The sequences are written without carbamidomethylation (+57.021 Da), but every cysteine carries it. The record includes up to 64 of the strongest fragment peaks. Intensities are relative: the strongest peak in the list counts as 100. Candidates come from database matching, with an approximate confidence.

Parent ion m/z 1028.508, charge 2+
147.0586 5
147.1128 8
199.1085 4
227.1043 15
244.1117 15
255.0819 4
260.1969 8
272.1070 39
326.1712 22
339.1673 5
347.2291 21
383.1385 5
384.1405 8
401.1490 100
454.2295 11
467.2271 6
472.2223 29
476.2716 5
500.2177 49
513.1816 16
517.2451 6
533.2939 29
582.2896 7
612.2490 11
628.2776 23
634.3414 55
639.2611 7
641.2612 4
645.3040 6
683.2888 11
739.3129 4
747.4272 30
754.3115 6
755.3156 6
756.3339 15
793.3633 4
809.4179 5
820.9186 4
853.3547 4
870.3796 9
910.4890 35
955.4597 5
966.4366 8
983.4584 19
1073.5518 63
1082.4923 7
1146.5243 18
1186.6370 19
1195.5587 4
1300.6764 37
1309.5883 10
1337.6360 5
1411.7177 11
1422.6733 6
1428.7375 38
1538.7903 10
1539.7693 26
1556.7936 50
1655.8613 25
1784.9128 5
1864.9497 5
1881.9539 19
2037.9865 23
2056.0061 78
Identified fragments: [(147.0586, "a1"), (147.1128, "y1"), (199.1085, "internal-PE-CO"), (227.1043, "internal-PE"), (244.1117, "a2"), (260.1969, "y2"), (272.1070, "b2"), (326.1712, "internal-PEV"), (347.2291, "y3"), (383.1385, "b3-H2O"), (401.1490, "b3"), (454.2295, "internal-PEVQ"), (472.2223, "a4"), (476.2716, "y4"), (500.2177, "b4"), (533.2939, "y5"), (582.2896, "internal-PEVQQ"), (628.2776, "b5"), (634.3414, "y6"), (739.3129, "b6-NH3"), (747.4272, "y7"), (756.3339, "b6"), (853.3547, "b7-NH3"), (870.3796, "b7"), (910.4890, "y8"), (966.4366, "b8-NH3"), (983.4584, "b8"), (1073.5518, "y9"), (1146.5243, "b9"), (1186.6370, "y10"), (1300.6764, "y11"), (1309.5883, "b10"), (1411.7177, "y12-NH3"), (1422.6733, "b11"), (1428.7375, "y12"), (1538.7903, "y13-H2O"), (1539.7693, "y13-NH3"), (1556.7936, "y13"), (1655.8613, "y14"), (1784.9128, "y15"), (1864.9497, "y16-NH3"), (1881.9539, "y16"), (2056.0061, "precursor")]
Candidate: [Carbamyl]-MPEVQQNIYYITGESLK 55%
Observed mass: 2055.001 Da

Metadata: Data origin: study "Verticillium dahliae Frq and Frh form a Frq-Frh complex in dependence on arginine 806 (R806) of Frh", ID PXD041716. Derived from Verticillium dahliae JR2. The sample: strain: JR2; material: mycelium; medium: simulated xylem medium; time: 2 days; extract: GFP pull-down eluate. Proteins were digested with trypsin. Run on Q Exactive HF. Note that fragments of known charge are reported as if singly charged.